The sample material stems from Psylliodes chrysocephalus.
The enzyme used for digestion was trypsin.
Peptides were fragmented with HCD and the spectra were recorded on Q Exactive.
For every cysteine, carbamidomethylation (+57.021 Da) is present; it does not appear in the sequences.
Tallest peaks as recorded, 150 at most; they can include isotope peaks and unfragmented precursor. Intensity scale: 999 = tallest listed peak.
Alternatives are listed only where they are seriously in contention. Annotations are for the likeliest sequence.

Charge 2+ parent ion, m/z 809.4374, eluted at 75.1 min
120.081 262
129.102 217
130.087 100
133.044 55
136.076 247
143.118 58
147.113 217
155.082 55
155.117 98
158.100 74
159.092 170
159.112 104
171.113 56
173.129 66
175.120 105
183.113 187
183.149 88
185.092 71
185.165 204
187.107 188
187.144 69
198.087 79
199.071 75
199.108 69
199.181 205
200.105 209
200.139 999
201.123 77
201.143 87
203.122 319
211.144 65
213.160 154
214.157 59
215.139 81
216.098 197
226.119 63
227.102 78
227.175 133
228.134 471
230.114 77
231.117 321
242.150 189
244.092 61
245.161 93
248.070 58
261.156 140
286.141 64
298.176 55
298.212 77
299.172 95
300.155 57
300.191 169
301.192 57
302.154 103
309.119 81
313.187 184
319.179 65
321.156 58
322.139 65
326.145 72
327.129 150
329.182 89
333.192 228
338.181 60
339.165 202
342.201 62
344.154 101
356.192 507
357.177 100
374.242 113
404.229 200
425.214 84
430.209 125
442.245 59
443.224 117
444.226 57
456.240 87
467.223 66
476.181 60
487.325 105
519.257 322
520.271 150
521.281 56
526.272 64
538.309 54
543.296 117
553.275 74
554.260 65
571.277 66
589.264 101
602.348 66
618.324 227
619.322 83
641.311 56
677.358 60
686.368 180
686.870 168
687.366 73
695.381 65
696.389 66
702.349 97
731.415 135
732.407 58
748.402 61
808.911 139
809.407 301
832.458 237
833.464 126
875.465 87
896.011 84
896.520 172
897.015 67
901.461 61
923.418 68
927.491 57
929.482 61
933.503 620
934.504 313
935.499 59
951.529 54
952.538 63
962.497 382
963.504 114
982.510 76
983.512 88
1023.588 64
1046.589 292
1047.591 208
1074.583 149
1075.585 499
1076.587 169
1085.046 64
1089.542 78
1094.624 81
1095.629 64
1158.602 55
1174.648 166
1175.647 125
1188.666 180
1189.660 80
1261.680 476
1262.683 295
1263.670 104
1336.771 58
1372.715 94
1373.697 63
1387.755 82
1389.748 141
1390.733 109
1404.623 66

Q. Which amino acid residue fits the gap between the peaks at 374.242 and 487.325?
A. That is a gap of 113.083, so it matches leucine or isoleucine (L/I) (residue mass 113.084).

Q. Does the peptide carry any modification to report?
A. Nope.

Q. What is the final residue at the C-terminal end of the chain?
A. The residue is lysine (K).

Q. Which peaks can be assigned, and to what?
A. 129.10 = y1-H2O | 130.09 = y1-NH3 | 133.04 = imm. C(cam) | 147.11 = y1 | 203.12 = a2 | 231.12 = b2 | 261.16 = y2 | 302.15 = b3 | 374.24 = y3 | 430.21 = b4 | 487.33 = y4 | 526.27 = b5-NH3 | 543.30 = b5 | 602.35 = y5 | 875.47 = y7 | 962.50 = y8 | 963.50 = y8 M+1 | 1075.59 = y9 | 1076.59 = y9 M+1 | 1188.67 = y10 | 1189.66 = y10 M+1 | 1387.76 = y12

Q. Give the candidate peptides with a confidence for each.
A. MVAQLISCLDILNK (near certain)
Probably mixed in: NLQSQITTLVDAWK [z=2] - 228.13 = b2 | 333.19 = y2 | 356.19 = b3 | 404.23 = y3 | 443.22 = b4 | 519.26 = y4 | 618.32 = y5 | 832.46 = y7 | 933.50 = y8 | 1046.59 = y9 | 1174.65 = y10 | 1261.68 = y11